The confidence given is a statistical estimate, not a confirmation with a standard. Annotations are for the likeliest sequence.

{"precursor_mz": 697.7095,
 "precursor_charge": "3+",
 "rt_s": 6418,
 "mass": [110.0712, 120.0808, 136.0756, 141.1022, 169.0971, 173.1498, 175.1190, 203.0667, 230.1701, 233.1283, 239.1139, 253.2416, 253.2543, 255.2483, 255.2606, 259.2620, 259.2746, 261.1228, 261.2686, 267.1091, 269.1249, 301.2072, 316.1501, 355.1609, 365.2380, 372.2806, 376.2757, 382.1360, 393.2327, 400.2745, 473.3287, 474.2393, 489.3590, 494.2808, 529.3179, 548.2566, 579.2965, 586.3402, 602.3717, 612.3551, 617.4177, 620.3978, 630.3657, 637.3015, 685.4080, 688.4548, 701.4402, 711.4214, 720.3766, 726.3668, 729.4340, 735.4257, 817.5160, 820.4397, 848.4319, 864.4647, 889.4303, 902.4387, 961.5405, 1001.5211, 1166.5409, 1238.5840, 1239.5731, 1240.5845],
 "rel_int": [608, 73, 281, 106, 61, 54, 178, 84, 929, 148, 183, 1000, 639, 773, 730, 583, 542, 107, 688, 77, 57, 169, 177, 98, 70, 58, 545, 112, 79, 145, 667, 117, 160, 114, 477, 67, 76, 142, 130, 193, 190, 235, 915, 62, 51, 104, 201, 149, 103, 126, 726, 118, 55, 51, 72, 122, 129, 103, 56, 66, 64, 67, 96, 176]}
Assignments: [(230.1701, "tag ion"), (630.3657, "b4"), (729.4340, "b5"), (473.3287, "y2"), (110.0712, "immonium H"), (376.2757, "y1"), (529.3179, "b3"), (136.0756, "immonium Y"), (620.3978, "y3"), (701.4402, "a5"), (612.3551, "b4-H2O"), (301.2072, "b1"), (711.4214, "b5-H2O"), (400.2745, "b2"), (602.3717, "a4"), (864.4647, "y5"), (735.4257, "y4"), (382.1360, "internal-HED"), (120.0808, "immonium F"), (1001.5211, "y6"), (372.2806, "a2")]
Call: (tmt)-AVETVPYTHEDFPK(tmt)
Confidence in the match: 99%
Close rivals: none
Theoretical neutral mass: 2090.1090 Da; Mass error: -1.1 ppm; Protein match: Presequence protease (MGAL_10B073703, A0A8B6ETH4); Measured neutral mass: 2090.107 Da

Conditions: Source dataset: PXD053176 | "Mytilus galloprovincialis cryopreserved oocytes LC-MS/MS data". Species sampled: Mytilus galloprovincialis. Sample conditions: material: oocytes; multiplexed conditions: seawater control, DMSO 1.5 M, ethylene glycol 1.5 M, each cryoprotectant with flash freezing or monitored slow freezing; fraction: 3. Digestion protease: trypsin. The mass spectrometer was LTQ Orbitrap Elite.